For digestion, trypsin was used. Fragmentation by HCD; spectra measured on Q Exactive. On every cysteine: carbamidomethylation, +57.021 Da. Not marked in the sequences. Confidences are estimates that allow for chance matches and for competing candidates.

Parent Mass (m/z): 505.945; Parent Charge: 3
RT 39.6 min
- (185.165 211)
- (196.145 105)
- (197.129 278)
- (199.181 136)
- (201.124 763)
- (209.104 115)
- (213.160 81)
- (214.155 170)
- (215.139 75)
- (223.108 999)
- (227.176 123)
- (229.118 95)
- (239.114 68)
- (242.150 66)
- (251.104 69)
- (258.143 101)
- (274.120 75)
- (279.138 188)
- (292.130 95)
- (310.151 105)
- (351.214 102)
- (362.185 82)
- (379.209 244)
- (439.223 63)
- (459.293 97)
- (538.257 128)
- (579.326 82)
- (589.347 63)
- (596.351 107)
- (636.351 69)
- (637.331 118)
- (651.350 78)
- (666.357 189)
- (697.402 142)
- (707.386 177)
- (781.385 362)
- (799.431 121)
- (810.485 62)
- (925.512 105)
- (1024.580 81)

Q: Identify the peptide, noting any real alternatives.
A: SYQIVDITHAIQK (0.99)

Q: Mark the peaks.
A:
223.108 → a(2)
251.104 → b(2)
258.143 → y(2)-17
310.151 → internal THA
459.293 → y(4)
579.326 → y(5)-17
596.351 → y(5)
697.402 → y(6)
810.485 → y(7)
925.512 → y(8)
1024.580 → y(9)